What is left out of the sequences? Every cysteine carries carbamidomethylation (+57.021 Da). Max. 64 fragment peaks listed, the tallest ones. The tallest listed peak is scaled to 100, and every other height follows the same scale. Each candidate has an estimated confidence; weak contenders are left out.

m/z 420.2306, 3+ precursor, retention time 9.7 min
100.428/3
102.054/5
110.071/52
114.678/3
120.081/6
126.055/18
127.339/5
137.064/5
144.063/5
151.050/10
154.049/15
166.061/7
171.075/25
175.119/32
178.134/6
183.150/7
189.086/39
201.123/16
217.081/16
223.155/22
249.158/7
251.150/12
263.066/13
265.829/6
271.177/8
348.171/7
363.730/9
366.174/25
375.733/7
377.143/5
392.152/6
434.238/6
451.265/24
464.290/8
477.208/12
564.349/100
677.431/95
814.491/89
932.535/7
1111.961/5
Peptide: SEDIHIIYIR
Est. probability: 0.50
Also possible: SEDIHILYIR, 0.50
Observed mass: 1257.670 Da
Peak labels for the first candidate: {"imm E": 102.054, "imm H": 110.071, "y1": 175.119, "a2": 189.086, "b2": 217.081, "IH-CO internal": 223.155, "IH internal": 251.150, "y2-NH3": 271.177, "b6++": 348.171, "DIH internal": 366.174, "y3-NH3": 434.238, "y3": 451.265, "y7++": 464.290, "y4": 564.349, "y5": 677.431, "y6": 814.491}

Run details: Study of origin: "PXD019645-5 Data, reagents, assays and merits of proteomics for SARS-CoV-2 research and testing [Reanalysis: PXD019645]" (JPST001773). Digestion protease: trypsin. The instrument was Orbitrap Fusion Lumos.